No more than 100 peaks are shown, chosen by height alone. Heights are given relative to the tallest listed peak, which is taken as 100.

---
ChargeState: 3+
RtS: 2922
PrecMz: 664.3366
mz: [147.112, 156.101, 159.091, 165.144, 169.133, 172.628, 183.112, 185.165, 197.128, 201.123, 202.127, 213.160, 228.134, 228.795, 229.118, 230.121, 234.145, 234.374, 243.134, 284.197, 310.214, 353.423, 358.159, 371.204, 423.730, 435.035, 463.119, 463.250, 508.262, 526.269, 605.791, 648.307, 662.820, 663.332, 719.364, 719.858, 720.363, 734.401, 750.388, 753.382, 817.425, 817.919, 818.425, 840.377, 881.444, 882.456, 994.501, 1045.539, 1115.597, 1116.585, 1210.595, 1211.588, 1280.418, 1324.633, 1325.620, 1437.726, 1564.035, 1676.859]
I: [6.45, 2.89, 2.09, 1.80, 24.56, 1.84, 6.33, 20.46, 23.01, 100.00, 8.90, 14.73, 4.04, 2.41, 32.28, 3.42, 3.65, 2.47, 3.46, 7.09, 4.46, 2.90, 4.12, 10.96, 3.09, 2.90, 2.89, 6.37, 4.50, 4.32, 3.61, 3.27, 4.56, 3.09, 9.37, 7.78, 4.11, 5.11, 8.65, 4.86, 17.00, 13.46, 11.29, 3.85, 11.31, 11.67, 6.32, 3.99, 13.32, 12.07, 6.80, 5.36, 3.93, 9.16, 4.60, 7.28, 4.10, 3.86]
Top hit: DLEPVINSEIMELHHSK (confidence 99%)
PTMs: none
Calculated mass: 1989.9830 Da
Mass error: +2.5 ppm
Protein match: Superoxide dismutase (LOC103506397, A0A1S3CW15)
Protein positions: 39-55
Organism: Diaphorina citri
Precursor neutral mass: 1989.988 Da
Residues the ladder does not order: D1-L2, P4-V5, S8-E9, E12-L13
Marked peaks: y1 = 147.112, internal PV-CO = 169.133, internal VI-CO = 185.165, internal PV = 197.128, a2 = 201.123, a2 M+1 = 202.127, internal VI = 213.160, internal IN = 228.134, b2 = 229.118, b2 M+1 = 230.121, y2 = 234.145, internal LE = 243.134, internal PVI = 310.214, b3 = 358.159, y3 = 371.204, y4 = 508.262, y10(2+) = 605.791, y12(2+) = 719.364, y6 = 750.388, y14(2+) = 817.425, y14(2+) M+1 = 817.919, y14(2+) M+2 = 818.425, y7 = 881.444, y8 = 994.501, y10 = 1210.595, y11 = 1324.633, y12 = 1437.726

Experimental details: The material is from Diaphorina citri. Protease used: trypsin. The peptides were measured on Q Exactive.